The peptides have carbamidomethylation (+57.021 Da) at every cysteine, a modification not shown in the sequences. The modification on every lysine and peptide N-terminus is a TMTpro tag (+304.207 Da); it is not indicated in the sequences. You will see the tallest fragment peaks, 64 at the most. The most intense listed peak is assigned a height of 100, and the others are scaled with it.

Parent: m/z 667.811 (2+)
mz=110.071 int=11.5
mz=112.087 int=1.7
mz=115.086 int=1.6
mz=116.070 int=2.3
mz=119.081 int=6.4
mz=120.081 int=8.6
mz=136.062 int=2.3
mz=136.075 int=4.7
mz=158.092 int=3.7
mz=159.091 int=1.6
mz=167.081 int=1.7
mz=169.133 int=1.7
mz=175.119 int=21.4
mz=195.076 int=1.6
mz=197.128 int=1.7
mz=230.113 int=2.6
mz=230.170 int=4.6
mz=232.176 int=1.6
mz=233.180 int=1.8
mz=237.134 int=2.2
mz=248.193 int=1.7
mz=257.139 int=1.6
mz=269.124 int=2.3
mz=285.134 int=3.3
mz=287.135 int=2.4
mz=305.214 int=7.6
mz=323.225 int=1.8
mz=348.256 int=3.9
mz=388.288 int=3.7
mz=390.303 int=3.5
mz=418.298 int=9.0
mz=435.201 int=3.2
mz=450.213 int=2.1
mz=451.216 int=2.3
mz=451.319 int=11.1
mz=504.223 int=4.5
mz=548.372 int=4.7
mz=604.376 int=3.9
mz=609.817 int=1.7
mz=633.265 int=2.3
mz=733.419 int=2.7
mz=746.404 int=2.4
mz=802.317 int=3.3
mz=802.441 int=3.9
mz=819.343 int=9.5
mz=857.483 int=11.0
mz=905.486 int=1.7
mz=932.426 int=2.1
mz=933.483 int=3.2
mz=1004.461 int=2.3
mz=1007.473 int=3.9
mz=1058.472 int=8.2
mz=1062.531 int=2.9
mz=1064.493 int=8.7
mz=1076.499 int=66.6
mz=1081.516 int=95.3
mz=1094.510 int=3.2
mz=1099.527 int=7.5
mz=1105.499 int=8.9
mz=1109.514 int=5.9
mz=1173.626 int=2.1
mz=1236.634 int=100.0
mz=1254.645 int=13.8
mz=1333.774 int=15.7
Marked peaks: 175.119 -> y1+ | 435.201 -> y3+ | 418.298 -> b1+ | 604.376 -> b2+ | 733.419 -> b3+ | 158.092 -> y1-NH3+ | 287.135 -> y2-NH3+ | 504.223 -> y4-H3PO4+ | 633.265 -> y5-H3PO4+ | 819.343 -> y6-H3PO4+ | 802.441 -> b4-H3PO4+ | 933.483 -> b5-H3PO4+ | 1062.531 -> b6-H3PO4+ | 390.303 -> a1+ | 112.087 -> immonium R-NH3 | 159.091 -> immonium W | 305.214 -> tag ion
Ranking:
* LWES[Phospho]MER (90%)
Calculated mass: 1333.6062 Da | Bonds covered: 5 of 6 | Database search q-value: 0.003 | From protein: Pleckstrin homology-like domain family B member 1 (Phldb1, Q63312) | Protein positions: 172-178 | Protein's organism: Rattus norvegicus | Neutral mass: 1333.607 Da | Order taken from the database: M5-E6

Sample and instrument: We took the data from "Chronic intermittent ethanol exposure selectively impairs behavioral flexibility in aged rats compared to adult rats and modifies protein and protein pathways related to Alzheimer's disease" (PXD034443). The origin of the sample is Rattus norvegicus. Recorded for this sample: material: hippocampus; time: aged (70 weeks old at start); extract: phosphopeptide enrichment; tmt mix: ethanol gavage and water gavage rats; fraction: 11. The protease here was trypsin. The instrument used was Q Exactive HF.